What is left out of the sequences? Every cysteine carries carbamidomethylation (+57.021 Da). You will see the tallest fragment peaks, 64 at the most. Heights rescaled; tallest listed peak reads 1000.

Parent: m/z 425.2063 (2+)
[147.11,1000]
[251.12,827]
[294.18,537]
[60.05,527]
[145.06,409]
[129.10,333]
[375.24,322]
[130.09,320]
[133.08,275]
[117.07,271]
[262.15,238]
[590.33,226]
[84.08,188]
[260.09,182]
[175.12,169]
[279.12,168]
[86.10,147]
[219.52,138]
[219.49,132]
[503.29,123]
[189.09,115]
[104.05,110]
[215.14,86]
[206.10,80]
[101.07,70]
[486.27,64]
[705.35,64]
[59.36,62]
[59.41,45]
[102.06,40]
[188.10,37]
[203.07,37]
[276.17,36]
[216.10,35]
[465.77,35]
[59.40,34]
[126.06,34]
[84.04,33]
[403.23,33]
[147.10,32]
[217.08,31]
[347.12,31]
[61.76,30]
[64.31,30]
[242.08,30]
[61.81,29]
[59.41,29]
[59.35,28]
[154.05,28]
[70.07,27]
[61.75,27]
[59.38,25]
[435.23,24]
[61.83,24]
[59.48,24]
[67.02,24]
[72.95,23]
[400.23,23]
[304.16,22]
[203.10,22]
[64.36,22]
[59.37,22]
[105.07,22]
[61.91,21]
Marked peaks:
175.12: y1 +R
262.15: y2 +S
375.24: y3 +L
503.29: y4 +Q
590.33: y5 +S
705.35: y6 +D
145.06: b2 +SG
260.09: b3 +D
347.12: b4 +S
486.27: y4-NH3
242.08: b3-H2O
60.05: a1
117.07: a2
84.04: imm Q-NH3
86.10: imm L/I
101.07: imm Q
Leading candidate: SGDSQLSR
P(correct): 99%
PTMs: none
Molecular formula: C32H56N12O15
Calculated monoisotopic mass: 848.3988 Da
Mass error: -0.9 ppm
Backbone bonds with an ion: 6 of 7
Protein match: ATPase family AAA domain-containing protein 3A homolog (bor, Q9VEX6)
Protein positions: 38-45
Species: Drosophila melanogaster

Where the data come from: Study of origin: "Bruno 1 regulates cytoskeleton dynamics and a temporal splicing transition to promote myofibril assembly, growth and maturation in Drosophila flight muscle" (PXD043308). The biological source of the sample is Drosophila melanogaster. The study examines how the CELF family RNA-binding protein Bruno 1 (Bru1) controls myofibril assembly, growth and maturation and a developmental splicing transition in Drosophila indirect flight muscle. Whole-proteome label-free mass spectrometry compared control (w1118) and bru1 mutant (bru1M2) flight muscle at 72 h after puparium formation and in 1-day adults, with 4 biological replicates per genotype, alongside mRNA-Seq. Conditions of this sample: material: flight muscle. Digestion: trypsin. Note that the data were acquired on Q Exactive HF with HCD fragmentation.